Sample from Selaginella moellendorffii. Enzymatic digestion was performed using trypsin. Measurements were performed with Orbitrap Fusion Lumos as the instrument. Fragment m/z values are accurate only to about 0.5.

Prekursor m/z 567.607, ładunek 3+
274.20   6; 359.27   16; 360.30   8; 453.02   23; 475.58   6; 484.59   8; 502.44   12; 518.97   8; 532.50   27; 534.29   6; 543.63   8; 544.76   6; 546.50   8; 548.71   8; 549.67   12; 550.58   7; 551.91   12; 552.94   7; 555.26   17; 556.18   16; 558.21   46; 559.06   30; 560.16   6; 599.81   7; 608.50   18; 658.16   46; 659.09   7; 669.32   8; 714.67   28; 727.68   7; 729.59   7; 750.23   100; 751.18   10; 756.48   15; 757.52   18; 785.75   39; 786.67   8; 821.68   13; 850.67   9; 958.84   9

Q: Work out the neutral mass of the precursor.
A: The calculation (m/z − 1.00728) × 3 returns 1699.799 Da.

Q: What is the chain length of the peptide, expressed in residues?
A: A total of 15 residues.

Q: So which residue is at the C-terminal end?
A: Arginine (R).

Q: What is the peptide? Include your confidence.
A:
  MAALVEVHNAVEM[Oxidation]DR (0.95)

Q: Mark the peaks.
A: {"274.20": "b3+", "359.27": "a4+", "518.97": "b10++", "543.63": "y9++", "608.50": "y10++", "658.16": "y11++", "714.67": "y12++", "750.23": "y13++", "785.75": "y14++"}

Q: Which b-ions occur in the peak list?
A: b3 and b10.